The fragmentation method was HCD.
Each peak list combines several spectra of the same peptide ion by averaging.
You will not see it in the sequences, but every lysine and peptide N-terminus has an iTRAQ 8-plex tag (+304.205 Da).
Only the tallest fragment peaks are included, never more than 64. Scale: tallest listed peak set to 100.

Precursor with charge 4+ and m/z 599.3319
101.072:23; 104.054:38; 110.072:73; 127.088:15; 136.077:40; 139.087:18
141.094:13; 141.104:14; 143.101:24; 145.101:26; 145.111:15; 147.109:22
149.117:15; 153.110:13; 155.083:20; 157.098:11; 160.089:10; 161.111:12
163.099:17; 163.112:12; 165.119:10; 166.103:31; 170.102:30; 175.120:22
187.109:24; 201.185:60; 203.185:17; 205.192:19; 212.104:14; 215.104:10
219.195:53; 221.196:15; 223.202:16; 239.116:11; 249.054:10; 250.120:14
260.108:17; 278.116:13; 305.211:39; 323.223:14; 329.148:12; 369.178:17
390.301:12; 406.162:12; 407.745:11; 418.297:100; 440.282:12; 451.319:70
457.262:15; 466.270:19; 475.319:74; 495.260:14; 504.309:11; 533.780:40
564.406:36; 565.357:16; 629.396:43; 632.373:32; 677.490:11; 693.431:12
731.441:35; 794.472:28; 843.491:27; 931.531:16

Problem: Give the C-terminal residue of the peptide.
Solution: That is lysine (K).

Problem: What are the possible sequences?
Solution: LGPGVDVNYMLHTQNK
Estimated probability: 0.99

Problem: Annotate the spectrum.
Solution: 101.07 immonium Q, 104.05 immonium M, 110.07 immonium H, 136.08 immonium Y, 212.10 int GPG, 305.21 intact tag, 329.15 int DVN, 369.18 int PGVD, 390.30 a1, 418.30 b1, 451.32 y1, 457.26 y5-18(2+), 466.27 y5(2+), 475.32 b2, 565.36 y2, 629.40 b4, 693.43 y3, 794.47 y4, 843.49 b6, 931.53 y5

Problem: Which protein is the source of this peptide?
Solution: Ubiquinone biosynthesis O-methyltransferase (ubiG, P17993), residues 225 to 240.